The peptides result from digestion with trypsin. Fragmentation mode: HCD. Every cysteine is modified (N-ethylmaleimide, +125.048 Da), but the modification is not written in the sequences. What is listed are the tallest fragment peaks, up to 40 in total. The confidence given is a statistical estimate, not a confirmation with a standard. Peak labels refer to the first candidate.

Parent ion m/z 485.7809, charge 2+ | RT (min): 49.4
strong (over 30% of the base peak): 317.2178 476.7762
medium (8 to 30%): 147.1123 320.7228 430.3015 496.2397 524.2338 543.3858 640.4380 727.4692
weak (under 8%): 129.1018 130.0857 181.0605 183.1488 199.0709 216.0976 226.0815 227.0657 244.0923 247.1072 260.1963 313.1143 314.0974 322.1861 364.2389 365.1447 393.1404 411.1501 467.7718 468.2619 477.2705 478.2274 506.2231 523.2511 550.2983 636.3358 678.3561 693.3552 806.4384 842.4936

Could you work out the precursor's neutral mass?
M = (m/z − 1.00728) × 2 = 969.547 Da.

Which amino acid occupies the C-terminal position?
K (lysine).

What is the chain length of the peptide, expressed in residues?
The peptide has 9 residues.

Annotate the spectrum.
y1	147.1123
y2	260.1963
y3	317.2178
y4	430.3015
y5	543.3858
y6	640.4380
y6++	320.7228
y7	727.4692
y7++	364.2389
y8	842.4936
b2	244.0923
y1-H2O	129.1018
y1-NH3	130.0857
b2-H2O	226.0815
b2-NH3	227.0657
b3-H2O	313.1143
b3-NH3	314.0974
b4-NH3	411.1501
b5-H2O	523.2511
b5-NH3	524.2338
b6-H2O	636.3358
b7-H2O	693.3552
b8-H2O	806.4384
a2	216.0976
parent-H2O++	476.7762
parent-NH3++	477.2705

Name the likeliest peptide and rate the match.
QDSPIIGLK
Confidence: secure

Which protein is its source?
mRNA cap guanine-N(7) methyltransferase (RHTO0S_07e02322g, A0A061AY99, Rhodotorula toruloides), residues 137 to 145; the same sequence is also encoded elsewhere (other genes: 2).